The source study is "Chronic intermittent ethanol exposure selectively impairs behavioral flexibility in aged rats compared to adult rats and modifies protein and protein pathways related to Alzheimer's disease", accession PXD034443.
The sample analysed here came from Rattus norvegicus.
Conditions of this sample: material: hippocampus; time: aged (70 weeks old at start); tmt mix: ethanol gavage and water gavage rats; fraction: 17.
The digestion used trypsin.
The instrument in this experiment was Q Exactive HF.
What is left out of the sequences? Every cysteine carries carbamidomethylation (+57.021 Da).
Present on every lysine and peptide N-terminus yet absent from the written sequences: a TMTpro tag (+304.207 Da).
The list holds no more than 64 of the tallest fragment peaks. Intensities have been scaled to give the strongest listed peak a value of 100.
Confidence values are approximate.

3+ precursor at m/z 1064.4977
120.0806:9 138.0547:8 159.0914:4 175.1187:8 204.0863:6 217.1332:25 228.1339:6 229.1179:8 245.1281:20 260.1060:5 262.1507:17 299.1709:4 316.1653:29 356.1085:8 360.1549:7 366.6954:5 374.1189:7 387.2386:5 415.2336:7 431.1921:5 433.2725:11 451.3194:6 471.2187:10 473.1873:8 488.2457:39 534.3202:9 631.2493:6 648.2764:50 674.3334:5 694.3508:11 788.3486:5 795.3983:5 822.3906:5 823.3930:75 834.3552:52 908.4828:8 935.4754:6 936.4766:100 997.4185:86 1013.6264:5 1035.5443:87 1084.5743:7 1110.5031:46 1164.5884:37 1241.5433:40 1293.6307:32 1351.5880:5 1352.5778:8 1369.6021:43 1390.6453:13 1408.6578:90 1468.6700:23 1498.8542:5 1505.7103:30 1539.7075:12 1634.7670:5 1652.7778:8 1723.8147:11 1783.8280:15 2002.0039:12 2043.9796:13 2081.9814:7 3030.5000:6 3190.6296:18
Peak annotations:
- imm. F, 120.0806
- imm. W, 159.0914
- y1, 175.1187
- internal-PF-CO, 217.1332
- internal-VQ, 228.1339
- internal-VE, 229.1179
- internal-PF, 245.1281
- internal-QM, 260.1060
- y2, 262.1507
- internal-AVQ, 299.1709
- internal-PFA, 316.1653
- internal-EED-H2O, 356.1085
- internal-DPF, 360.1549
- internal-EED, 374.1189
- internal-PFAV, 415.2336
- internal-DPFA, 431.1921
- b1, 433.2725
- y4-NH3, 471.2187
- internal-VEED, 473.1873
- y4, 488.2457
- b2, 534.3202
- y5-NH3, 631.2493
- y5, 648.2764
- internal-PFAVQM, 674.3334
- b3, 694.3508
- a4, 795.3983
- b4, 823.3930
- y6, 834.3552
- a5, 908.4828
- b5, 936.4766
- y7, 997.4185
- b6, 1035.5443
- y8, 1110.5031
- b7, 1164.5884
- y9, 1241.5433
- b8, 1293.6307
- y10-H2O, 1351.5880
- y10-NH3, 1352.5778
- y10, 1369.6021
- b9-H2O, 1390.6453
- b9, 1408.6578
- y11, 1468.6700
- b10, 1505.7103
- y12, 1539.7075
- b11-H2O, 1634.7670
- b11, 1652.7778
- b12, 1723.8147
- y14, 1783.8280
- b15, 2081.9814
Top candidate: QTCEIVEEDPFAVQMIYWCPESR
Posterior probability: 0.99
Mods: only the fixed ones | Elemental formula: C134[13C]7H212N32[15N]2O44S3 | Theoretical neutral mass: 3190.4734 Da | Explained intensity: 91% | Cleavages seen: 21 of 22 | Protein: Syntaxin binding protein 5L (Stxbp5l, D3ZU84) | Position in protein: 504-526 | Neutral mass: 3190.471 Da | Order not shown by the fragments: P20-E21